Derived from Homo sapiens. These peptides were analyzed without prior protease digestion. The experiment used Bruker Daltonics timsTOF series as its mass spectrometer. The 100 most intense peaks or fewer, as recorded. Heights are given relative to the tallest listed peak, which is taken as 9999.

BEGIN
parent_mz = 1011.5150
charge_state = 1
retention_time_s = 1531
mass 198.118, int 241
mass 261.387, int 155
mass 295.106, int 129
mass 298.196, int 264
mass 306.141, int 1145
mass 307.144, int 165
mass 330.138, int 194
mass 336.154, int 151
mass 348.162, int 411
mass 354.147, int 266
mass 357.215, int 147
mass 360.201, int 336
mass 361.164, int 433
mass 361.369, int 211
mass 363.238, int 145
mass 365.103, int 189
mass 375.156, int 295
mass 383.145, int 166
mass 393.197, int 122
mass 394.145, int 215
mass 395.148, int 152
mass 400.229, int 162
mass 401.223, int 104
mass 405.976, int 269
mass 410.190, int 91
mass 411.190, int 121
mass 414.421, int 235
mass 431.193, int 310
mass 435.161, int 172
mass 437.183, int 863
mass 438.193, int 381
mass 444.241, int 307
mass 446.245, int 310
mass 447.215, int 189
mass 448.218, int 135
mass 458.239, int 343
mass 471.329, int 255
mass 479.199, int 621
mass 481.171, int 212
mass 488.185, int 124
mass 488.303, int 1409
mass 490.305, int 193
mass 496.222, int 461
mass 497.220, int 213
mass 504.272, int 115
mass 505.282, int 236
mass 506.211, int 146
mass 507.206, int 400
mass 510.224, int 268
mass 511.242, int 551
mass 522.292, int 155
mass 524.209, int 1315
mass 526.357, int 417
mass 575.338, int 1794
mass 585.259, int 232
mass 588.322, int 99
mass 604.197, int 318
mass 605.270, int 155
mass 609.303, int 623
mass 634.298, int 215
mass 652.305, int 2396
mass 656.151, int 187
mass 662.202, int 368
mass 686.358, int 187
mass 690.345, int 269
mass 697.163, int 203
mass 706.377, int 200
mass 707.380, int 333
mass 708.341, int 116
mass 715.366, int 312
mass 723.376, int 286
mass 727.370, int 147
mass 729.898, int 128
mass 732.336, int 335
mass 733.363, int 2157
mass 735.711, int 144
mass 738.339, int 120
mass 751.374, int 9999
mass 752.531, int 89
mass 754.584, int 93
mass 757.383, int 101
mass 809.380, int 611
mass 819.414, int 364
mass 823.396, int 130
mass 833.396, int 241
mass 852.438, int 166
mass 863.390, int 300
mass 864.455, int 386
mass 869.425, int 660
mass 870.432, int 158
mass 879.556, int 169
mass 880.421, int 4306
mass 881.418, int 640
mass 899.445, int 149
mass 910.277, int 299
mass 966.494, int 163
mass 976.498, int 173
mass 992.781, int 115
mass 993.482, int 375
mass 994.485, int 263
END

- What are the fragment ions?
  360.201: y3 +VEL
488.303: y4 +K
575.338: y5 +S
706.377: y6 +M
869.425: y7 +Y
306.141: b3 +AAY
437.183: b4 +M
524.209: b5 +S
652.305: b6 +K
751.374: b7 +V
880.421: b8 +E
506.211: b5-H2O
634.298: b6-H2O
733.363: b7-H2O
863.390: b8-NH3
496.222: a5
723.376: a7
993.482: precursor-H2O
295.106: internal YM
357.215: internal KVE
444.241: internal SKVE
446.245: internal MSKV
307.144: b3 isotope
438.193: b4 isotope
497.220: a5 isotope
870.432: y7 isotope
881.418: b8 isotope
994.485: precursor-H2O isotope

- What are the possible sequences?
    AAYMSKVEL (near certain, 99%)

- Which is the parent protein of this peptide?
  Keratin, type II cytoskeletal 7 (KRT7, P08729), residues 203 to 211.